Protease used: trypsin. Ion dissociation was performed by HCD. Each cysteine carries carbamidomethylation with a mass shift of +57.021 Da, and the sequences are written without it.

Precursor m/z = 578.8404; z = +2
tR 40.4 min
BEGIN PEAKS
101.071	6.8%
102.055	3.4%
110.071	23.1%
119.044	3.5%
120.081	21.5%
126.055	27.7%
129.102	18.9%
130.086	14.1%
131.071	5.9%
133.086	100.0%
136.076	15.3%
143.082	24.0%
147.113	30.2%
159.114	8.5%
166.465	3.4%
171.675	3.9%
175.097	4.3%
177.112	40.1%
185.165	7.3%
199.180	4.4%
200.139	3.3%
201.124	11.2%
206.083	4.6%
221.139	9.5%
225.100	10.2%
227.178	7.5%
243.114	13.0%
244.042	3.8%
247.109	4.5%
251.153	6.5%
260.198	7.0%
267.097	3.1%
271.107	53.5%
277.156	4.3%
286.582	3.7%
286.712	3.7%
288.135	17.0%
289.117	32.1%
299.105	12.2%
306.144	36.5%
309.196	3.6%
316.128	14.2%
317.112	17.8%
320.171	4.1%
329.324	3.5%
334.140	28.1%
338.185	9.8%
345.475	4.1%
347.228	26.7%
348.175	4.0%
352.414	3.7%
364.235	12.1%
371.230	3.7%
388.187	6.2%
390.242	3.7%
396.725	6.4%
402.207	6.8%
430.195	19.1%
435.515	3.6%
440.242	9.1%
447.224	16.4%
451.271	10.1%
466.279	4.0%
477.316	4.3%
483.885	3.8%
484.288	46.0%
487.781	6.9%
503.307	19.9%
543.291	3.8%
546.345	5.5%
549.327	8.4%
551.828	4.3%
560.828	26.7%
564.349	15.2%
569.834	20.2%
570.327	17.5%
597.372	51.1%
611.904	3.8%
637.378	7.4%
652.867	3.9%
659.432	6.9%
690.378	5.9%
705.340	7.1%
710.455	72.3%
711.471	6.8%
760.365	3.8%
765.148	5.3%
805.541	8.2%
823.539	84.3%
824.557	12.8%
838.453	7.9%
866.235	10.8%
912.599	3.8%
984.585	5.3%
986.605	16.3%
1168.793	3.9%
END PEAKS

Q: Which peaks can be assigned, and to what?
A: y1 147.113; y2 260.198; y3 347.228; y4 484.288; y5 597.372; y6 710.455; y7 823.539; y8 986.605; b2 334.140; b3 447.224; y1-H2O 129.102; y1-NH3 130.086; y4-H2O 466.279; b2-H2O 316.128; b2-NH3 317.112; b3-NH3 430.195; b6-H2O++ 396.725; b7-H2O++ 440.242; a1 143.082; a2 306.144; precursor-H2O++ 569.834; precursor-NH3++ 570.327; internal SL 201.124; internal HS 225.100; internal LH 251.153; internal YL 277.156; internal LHS-H2O 320.171; internal LHS 338.185; internal LLH 364.235; internal LLLH 477.316; immonium Q 101.071; immonium H 110.071; immonium Y 136.076

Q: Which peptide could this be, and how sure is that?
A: [+42.0106]-QYLLLHSLK
Confidence: near certain, 99%

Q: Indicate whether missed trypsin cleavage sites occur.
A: No, none.

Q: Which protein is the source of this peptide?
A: Cullin-associated NEDD8-dissociated protein 1 (CAND1, Q86VP6), residues 906 to 914.

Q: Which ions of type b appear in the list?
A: b2 and b3.